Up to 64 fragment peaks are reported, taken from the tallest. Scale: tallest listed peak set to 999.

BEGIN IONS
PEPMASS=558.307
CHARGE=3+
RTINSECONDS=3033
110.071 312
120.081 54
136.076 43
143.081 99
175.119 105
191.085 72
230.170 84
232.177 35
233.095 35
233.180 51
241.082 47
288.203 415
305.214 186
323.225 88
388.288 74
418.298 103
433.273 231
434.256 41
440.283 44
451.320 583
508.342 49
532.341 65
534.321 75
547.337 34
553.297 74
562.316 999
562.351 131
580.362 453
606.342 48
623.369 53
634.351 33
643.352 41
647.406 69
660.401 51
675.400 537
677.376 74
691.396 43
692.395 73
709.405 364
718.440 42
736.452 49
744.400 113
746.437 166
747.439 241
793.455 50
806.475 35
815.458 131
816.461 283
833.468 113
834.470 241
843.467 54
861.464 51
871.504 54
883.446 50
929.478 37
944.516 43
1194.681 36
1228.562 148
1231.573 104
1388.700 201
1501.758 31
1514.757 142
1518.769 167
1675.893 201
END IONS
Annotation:
ion	m/z
b2	562.316
y1	451.320
b3	675.400
y2	580.362
y3	709.405
b1	433.273
tag ion	305.214
b4	746.437
y2-H2O	562.351
b5-H2O	815.458
b5	833.468
a2	534.321
a3	647.406
y3-H2O	691.396
a4	718.440
ID: [TMTpro]-QELASMEEK[TMTpro] (confidence 0.99)
Elemental formula: C59[13C]14H123N13[15N]4O24S
Intensity explained: 47%
Bond coverage: 8 of 8
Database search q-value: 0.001
Order taken from the database: none

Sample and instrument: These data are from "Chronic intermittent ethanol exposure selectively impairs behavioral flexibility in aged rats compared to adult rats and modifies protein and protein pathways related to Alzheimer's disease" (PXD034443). Sampled organism(s): Rattus norvegicus. Conditions of this sample: material: hippocampus; time: aged (70 weeks old at start); tmt mix: ethanol gavage and water gavage rats; fraction: 17. The sample was digested using trypsin. Mass spectrometer used: Q Exactive HF.